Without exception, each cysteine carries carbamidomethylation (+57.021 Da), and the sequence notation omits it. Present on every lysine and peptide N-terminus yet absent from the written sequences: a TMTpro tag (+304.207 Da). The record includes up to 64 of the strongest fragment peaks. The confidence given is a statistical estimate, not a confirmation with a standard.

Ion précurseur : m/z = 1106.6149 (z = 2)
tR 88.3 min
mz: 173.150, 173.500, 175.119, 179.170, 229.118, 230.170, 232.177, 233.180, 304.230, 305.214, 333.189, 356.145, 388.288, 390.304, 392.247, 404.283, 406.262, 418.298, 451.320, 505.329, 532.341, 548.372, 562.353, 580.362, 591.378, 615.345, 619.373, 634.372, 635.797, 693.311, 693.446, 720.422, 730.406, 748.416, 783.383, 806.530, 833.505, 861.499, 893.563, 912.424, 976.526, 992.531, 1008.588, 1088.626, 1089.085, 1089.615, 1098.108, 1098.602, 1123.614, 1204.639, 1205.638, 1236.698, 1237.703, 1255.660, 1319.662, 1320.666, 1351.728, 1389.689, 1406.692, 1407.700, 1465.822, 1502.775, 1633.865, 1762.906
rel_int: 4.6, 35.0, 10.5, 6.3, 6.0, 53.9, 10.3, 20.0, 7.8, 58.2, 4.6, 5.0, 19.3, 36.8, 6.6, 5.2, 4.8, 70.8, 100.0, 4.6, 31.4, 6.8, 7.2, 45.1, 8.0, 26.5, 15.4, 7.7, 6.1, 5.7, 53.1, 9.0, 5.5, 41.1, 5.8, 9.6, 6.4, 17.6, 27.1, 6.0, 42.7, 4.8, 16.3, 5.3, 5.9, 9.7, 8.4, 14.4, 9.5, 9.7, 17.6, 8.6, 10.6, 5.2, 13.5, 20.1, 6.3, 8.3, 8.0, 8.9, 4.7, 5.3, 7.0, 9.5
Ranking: {"LNSELDLDDSILEK": "99%"}
Explained intensity: 69% | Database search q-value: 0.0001 | Residues whose order the peaks leave open: none
Ions assigned:
y1: 451.32
y2: 580.36
y3: 693.45
y4: 806.53
y5: 893.56
y6: 1008.59
y7: 1123.61
y8: 1236.70
y9: 1351.73
b1: 418.30
b2: 532.34
b3: 619.37
b4: 748.42
b5: 861.50
b6: 976.53
b7: 1089.62
b8: 1204.64
b9: 1319.66
b10: 1406.69
y2-H2O: 562.35
b4-H2O: 730.41
a1: 390.30
a3: 591.38
a4: 720.42
a5: 833.51
precursor-NH3²⁺: 1098.11
internal LD: 229.12
intact tag: 305.21
precursor-NH3²⁺ iso1: 1098.60
y8 iso1: 1237.70
b9 iso1: 1320.67
b10 iso1: 1407.70

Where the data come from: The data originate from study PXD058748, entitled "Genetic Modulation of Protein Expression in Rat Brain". Origin (species): Rattus norvegicus. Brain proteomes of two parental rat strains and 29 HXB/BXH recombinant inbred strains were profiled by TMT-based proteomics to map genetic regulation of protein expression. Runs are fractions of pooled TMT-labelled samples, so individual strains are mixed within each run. Sample details: material: whole brain. Digestion was done with trypsin. The measurements used Orbitrap Fusion as the mass spectrometer and HCD for fragmentation.